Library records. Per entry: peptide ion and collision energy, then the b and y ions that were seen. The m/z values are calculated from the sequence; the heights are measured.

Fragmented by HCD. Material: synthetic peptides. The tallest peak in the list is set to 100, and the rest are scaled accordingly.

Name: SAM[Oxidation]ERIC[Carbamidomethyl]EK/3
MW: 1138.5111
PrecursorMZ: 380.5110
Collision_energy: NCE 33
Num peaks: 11
147.113 100 y1
159.076 37 b2
276.155 22 y2
353.189 15 y5++
417.711 47 y6++
436.186 21 y3
491.228 36 y7++
526.747 18 y8++
549.270 11 y4
705.371 11 y5
834.414 21 y6

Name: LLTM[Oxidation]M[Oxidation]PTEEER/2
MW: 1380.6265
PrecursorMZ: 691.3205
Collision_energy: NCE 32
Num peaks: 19
175.119 9 y1
227.175 20 b2
304.162 15 y2
328.223 8 b3
380.677 2 y6++
433.204 8 y3
454.195 8 y7++
475.258 4 b4
527.713 11 y8++
562.247 5 y4
578.236 16 y9++
622.294 2 b5
634.779 3 y10++
663.294 6 y5
760.347 100 y6
907.383 27 y7
1054.418 6 y8
1155.466 10 y9
1268.550 1 y10

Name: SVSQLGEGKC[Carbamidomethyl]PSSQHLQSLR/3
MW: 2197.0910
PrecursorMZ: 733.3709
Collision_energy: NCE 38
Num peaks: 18
175.119 32 y1
187.108 55 b2
375.235 14 y3
402.198 9 b4
503.294 22 y4
576.810 16 y10++
616.378 21 y5
656.825 8 y11++
749.383 19 y13++
753.437 28 y6
842.415 9 y15++
881.495 13 y7
968.527 11 y8
1006.503 7 y18++
1055.559 13 y9
1143.546 9 b11
1152.612 100 y10
1312.643 30 y11

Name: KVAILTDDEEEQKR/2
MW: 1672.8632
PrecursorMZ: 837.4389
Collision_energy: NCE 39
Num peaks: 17
175.119 92 y1
228.171 14 b2
299.208 34 b3
303.214 16 y2
412.292 21 b4
431.272 38 y3
560.315 33 y4
575.255 8 y9++
689.358 30 y5
818.400 64 y6
933.427 71 y7
1048.454 44 y8
1149.502 100 y9
1262.586 92 y10
1375.670 31 y11
1446.707 46 y12
1545.776 13 y13